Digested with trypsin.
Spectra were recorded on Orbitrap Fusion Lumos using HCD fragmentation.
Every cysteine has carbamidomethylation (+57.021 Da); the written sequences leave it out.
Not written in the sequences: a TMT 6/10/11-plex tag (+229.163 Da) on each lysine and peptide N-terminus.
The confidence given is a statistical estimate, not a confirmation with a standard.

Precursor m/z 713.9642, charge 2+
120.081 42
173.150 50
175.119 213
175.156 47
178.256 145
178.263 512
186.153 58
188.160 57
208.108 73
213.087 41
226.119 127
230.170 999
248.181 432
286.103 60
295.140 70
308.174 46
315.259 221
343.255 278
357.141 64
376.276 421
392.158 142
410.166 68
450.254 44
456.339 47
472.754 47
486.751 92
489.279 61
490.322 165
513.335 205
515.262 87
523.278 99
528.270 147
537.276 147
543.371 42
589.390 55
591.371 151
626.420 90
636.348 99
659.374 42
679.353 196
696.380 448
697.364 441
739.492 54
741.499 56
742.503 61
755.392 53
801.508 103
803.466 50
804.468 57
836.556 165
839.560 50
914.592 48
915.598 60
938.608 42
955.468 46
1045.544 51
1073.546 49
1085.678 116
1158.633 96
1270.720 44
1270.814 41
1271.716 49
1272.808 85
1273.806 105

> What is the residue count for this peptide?
It contains 8 residues.

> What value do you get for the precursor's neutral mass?
First m/z − 1.00728, then × 2: 1425.914 Da.

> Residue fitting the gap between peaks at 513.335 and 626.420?
For a gap of 113.085, the match is leucine or isoleucine (L/I), with residue mass 113.084.

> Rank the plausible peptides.
#1 IFTPLLHK (secure)

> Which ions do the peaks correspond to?
y1 376.276, y2 513.335, y3 626.420, y5 836.556, b1 343.255, b2 490.322, b3 591.371, b5 801.508, b6 914.592, a1 315.259, imm F 120.081, intact tag 230.170

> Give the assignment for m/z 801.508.
The signal at m/z 801.508 corresponds to b5, namely the first 5 residues (IFTPL), charge 1+.